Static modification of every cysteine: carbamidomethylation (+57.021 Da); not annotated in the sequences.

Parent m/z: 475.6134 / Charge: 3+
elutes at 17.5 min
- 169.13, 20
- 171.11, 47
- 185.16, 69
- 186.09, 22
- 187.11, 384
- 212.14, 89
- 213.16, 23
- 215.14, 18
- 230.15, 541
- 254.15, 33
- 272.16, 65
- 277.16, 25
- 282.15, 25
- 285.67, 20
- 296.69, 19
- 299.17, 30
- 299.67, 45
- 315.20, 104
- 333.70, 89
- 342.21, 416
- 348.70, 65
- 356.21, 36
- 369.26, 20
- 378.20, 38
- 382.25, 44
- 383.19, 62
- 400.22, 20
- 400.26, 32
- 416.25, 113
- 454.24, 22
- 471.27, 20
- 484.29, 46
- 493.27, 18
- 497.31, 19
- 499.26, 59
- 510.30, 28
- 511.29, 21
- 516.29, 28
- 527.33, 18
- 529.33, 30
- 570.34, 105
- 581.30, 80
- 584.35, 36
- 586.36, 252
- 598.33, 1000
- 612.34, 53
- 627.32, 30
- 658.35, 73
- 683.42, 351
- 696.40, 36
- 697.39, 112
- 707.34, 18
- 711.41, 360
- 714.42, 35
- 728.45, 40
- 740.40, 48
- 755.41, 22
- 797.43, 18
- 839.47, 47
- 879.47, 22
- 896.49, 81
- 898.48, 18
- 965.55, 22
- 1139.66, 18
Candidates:
* VLRDNIQGITKPA (prob. 0.99)
Modifications: none
Mass error: +2.6 ppm
Explained intensity: 76%
Backbone bonds with an ion: 10 of 12
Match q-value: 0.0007
Cleavage: one end was not made by the enzyme
Residues the ladder does not order: V1-L2, P12-A13
Fragment ions:
- 169.13, 20 <none>
- 171.11, 47 <internal GI>
- 185.16, 69 <a2>
- 186.09, 22 <internal QG>
- 187.11, 384 <y2>
- 212.14, 89 <internal TK-18>
- 213.16, 23 <b2>
- 215.14, 18 <internal IT>
- 230.15, 541 <internal TK>
- 254.15, 33 <internal GIT-18>
- 272.16, 65 <internal GIT>
- 277.16, 25 <none>
- 282.15, 25 <none>
- 285.67, 20 <none>
- 296.69, 19 <none>
- 299.17, 30 <internal IQG>
- 299.67, 45 <b5(2+)>
- 315.20, 104 <y3>
- 333.70, 89 <none>
- 342.21, 416 <none>
- 348.70, 65 <y7-18(2+)>
- 356.21, 36 <b6(2+)>
- 369.26, 20 <b3>
- 378.20, 38 <none>
- 382.25, 44 <none>
- 383.19, 62 <none>
- 400.22, 20 <internal QGIT>
- 400.26, 32 <none>
- 416.25, 113 <y4>
- 454.24, 22 <none>
- 471.27, 20 <none>
- 484.29, 46 <b4>
- 493.27, 18 <none>
- 497.31, 19 <none>
- 499.26, 59 <internal LRDN>
- 510.30, 28 <none>
- 511.29, 21 <none>
- 516.29, 28 <none>
- 527.33, 18 <none>
- 529.33, 30 <y5>
- 570.34, 105 <a5>
- 581.30, 80 <b5-17>
- 584.35, 36 <none>
- 586.36, 252 <y6>
- 598.33, 1000 <b5>
- 612.34, 53 <none>
- 627.32, 30 <none>
- 658.35, 73 <none>
- 683.42, 351 <a6>
- 696.40, 36 <y7-18>
- 697.39, 112 <y7-17>
- 707.34, 18 <none>
- 711.41, 360 <b6>
- 714.42, 35 <y7>
- 728.45, 40 <none>
- 740.40, 48 <none>
- 755.41, 22 <none>
- 797.43, 18 <none>
- 839.47, 47 <b7>
- 879.47, 22 <b8-17>
- 896.49, 81 <b8>
- 898.48, 18 <none>
- 965.55, 22 <none>
- 1139.66, 18 <none>

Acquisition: Species sampled: Nicotiana benthamiana. Digest: trypsin. The measurements used Q Exactive as the mass spectrometer and HCD for fragmentation.